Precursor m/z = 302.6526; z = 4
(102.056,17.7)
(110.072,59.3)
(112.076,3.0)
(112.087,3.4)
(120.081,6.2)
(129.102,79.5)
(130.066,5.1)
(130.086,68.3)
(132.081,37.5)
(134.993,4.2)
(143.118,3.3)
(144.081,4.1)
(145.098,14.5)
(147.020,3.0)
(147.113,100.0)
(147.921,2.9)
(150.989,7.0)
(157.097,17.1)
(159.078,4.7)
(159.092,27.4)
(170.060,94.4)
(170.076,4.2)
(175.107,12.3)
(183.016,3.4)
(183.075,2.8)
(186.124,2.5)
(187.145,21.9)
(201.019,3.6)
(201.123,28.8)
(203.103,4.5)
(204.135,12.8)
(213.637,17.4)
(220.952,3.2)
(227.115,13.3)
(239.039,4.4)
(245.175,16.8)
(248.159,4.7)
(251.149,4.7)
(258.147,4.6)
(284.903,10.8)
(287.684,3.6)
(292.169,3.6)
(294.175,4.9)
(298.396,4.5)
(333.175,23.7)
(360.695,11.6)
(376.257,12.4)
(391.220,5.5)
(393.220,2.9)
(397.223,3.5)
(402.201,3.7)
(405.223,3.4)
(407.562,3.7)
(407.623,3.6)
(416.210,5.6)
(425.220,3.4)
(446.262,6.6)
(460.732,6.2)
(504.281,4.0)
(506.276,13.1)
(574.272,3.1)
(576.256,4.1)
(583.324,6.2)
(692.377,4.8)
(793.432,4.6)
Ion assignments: 147.113 [y1]; 129.102 [y1-H2O]; 130.086 [y1-NH3]; 110.072 [immonium H]; 159.092 [immonium W]; 333.175 [y3]; 102.056 [immonium E]; 360.695 [y6²⁺]; 446.262 [y4]; 583.324 [y5]; 460.732 [y8²⁺]; 416.210 [y7-H2O²⁺]; 130.066 [y2-NH3²⁺]; 258.147 [y2-H2O]; 298.396 [precursor-NH3⁴⁺]; 292.169 [y5²⁺]; 425.220 [y7²⁺]
Suggested sequence: WTAEHHLGEK 0.99
Modifications: none | Monoisotopic mass: 1206.5782 Da | Precursor mass error: +2.6 ppm | From protein: Coronin-2A (Coro2a, Q8C0P5)

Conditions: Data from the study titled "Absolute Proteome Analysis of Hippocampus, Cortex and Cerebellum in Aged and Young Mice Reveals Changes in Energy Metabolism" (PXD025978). In terms of species, the sample is from Mus musculus. The sample: strain: C57BL/10J; extract: SDS lysate, MED FASP LysC and trypsin digest. Protease used: trypsin. Run on Q Exactive HF, fragmented with HCD.